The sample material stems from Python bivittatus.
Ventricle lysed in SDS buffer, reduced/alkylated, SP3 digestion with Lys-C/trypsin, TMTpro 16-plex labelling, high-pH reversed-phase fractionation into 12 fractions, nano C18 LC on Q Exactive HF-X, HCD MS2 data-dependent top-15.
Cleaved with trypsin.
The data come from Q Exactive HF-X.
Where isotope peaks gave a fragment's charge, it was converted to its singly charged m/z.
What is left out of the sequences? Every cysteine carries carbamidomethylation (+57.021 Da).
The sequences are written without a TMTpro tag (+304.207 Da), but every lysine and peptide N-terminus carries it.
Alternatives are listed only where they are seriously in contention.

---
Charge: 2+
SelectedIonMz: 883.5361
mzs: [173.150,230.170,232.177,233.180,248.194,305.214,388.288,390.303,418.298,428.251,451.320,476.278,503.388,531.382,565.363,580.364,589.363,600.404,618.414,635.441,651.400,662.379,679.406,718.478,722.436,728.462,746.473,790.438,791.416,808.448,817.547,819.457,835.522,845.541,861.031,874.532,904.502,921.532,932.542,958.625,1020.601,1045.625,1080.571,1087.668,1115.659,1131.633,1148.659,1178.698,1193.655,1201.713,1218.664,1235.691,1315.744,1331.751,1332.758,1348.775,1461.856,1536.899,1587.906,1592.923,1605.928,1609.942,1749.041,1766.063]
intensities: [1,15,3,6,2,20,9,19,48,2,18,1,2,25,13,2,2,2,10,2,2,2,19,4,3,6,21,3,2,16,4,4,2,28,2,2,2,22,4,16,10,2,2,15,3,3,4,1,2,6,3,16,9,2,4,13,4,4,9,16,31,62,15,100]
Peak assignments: {"451.320": "y1 +K", "565.363": "y2 +N", "679.406": "y3 +N", "808.448": "y4 +E", "921.532": "y5 +L", "1020.601": "y6 +V", "1148.659": "y7 +Q", "1235.691": "y8 +S", "1348.775": "y9 +I", "418.298": "b1 +I", "531.382": "b2 +I", "618.414": "b3 +S", "746.473": "b4 +Q", "845.541": "b5 +V", "958.625": "b6 +L", "1087.668": "b7 +E", "1201.713": "b8 +N", "1315.744": "b9 +N", "662.379": "y3-17", "790.438": "y4-18", "791.416": "y4-17", "904.502": "y5-17", "1131.633": "y7-17", "1218.664": "y8-17", "1331.751": "y9-17", "600.404": "b3-18", "728.462": "b4-18", "390.303": "a1", "503.388": "a2", "718.478": "a4", "817.547": "a5", "874.532": "precursor-18^2+", "1766.063": "precursor", "428.251": "internal-ISQV", "305.214": "intact tag"}
Call: IISQVLENNK
Confidence: 99%
Not ruled out: none
Calculated monoisotopic mass: 1765.0595 Da
Precursor error: -1.0 ppm
Bond coverage: 9 of 9
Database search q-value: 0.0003
Neutral mass: 1765.058 Da
Order taken from the database: none